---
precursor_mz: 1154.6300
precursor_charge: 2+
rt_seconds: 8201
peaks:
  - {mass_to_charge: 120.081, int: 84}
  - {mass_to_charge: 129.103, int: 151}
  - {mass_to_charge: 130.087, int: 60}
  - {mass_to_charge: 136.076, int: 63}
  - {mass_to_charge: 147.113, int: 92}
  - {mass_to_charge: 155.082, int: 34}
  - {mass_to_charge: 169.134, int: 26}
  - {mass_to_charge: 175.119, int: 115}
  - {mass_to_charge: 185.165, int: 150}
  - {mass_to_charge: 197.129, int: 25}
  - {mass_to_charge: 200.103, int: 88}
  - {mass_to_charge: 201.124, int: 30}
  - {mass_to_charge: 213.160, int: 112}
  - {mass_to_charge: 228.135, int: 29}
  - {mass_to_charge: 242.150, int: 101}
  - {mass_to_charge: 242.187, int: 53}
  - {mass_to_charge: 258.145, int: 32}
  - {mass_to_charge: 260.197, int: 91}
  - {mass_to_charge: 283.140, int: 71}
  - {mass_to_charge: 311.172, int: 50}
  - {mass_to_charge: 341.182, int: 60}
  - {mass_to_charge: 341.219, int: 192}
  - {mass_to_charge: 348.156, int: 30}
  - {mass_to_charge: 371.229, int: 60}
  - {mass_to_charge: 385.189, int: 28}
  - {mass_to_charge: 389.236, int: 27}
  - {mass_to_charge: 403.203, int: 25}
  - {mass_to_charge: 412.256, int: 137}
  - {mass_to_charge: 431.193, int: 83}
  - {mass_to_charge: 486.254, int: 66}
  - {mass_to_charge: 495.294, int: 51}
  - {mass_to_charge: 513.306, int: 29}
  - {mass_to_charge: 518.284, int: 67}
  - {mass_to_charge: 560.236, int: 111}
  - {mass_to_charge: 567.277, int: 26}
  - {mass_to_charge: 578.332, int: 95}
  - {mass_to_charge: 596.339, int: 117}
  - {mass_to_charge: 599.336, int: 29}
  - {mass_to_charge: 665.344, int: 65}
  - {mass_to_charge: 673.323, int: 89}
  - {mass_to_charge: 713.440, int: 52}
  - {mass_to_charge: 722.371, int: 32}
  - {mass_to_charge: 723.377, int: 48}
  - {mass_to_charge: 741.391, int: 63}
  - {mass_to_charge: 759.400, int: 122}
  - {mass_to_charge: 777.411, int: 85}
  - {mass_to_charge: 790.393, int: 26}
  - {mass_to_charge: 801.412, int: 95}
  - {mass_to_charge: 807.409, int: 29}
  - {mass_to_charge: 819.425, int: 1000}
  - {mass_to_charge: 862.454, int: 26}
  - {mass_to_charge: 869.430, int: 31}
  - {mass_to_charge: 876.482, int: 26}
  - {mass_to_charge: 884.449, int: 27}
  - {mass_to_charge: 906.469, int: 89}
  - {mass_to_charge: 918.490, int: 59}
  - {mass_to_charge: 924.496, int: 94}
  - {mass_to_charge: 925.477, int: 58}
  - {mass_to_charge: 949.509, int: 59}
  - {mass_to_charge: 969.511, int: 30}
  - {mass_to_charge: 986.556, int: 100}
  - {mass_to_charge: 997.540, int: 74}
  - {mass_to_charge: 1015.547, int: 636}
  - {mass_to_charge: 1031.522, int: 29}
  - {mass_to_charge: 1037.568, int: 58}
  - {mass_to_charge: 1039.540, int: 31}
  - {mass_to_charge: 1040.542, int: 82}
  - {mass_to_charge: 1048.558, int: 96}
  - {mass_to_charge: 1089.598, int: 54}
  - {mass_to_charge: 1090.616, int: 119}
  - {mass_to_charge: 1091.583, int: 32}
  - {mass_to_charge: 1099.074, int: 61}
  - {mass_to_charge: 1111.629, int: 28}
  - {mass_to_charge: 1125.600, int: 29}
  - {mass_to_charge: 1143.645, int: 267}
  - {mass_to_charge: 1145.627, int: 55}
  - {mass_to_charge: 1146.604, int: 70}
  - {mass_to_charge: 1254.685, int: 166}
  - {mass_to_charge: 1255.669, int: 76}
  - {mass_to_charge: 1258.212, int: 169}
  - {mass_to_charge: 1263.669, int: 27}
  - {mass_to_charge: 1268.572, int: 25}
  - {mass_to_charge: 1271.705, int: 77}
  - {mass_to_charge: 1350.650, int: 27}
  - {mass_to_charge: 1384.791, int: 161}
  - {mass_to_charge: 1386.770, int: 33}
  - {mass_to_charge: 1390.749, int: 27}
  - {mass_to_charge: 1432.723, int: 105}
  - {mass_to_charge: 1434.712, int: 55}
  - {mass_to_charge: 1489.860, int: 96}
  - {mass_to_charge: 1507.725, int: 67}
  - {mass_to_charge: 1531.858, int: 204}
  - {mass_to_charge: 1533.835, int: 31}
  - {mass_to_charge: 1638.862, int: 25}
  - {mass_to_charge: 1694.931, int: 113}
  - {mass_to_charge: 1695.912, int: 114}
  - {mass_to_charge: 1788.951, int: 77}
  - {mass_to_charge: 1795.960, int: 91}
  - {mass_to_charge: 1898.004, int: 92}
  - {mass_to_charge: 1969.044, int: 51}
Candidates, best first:
1. VIQATTYFLQKPVPGFEELK (confidence 99%)
Chemical formula: C110H170N24O30; Calculated monoisotopic mass: 2307.2515 Da; Mass error: -2.6 ppm; Explained intensity: 68%; Backbone bonds with an ion: 18 of 19; Source protein: Protein farnesyltransferase subunit beta (FNTB, P49356); Order taken from the database: V1-I2
Matched peaks: y(1) +K = 147.113; y(2) +L = 260.197; y(3) +E = 389.236; y(4) +E = 518.284; y(5) +F = 665.344; y(6) +G = 722.371; y(7) +P = 819.425; y(8) +V = 918.490; y(9) +P = 1015.547; y(10) +K = 1143.645; y(11) +Q = 1271.705; y(12) +L = 1384.791; y(13) +F = 1531.858; y(14) +Y = 1694.931; y(15) +T = 1795.960; y(18)++ +QAT = 1048.558; b(2) +VI = 213.160; b(3) +Q = 341.219; b(4) +A = 412.256; b(5) +T = 513.306; b(7) +TY = 777.411; b(8) +F = 924.496; b(9) +L = 1037.568; b(12) +QKP = 1390.749; b(13) +V = 1489.860; y(1)-H2O = 129.103; y(1)-NH3 = 130.087; y(2)-H2O = 242.187; y(3)-H2O = 371.229; y(7)-H2O = 801.412; y(9)-H2O = 997.540; y(11)-NH3 = 1254.685; y(18)-H2O++ = 1039.540; b(5)-H2O = 495.294; b(6)-H2O = 596.339; b(7)-H2O = 759.400; b(8)-H2O = 906.469; a(2) = 185.165; parent-H2O++ = 1145.627; internal PG = 155.082; internal PV-CO = 169.134; internal PV = 197.129; internal QA = 200.103; internal IQ = 242.150; internal PGFE = 431.193; internal PGFEE = 560.236; internal PGFEEL = 673.323; imm F = 120.081; imm Y = 136.076

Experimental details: Sample: Homo sapiens. Proteins were subjected to digestion with trypsin. Fragmentation used: HCD.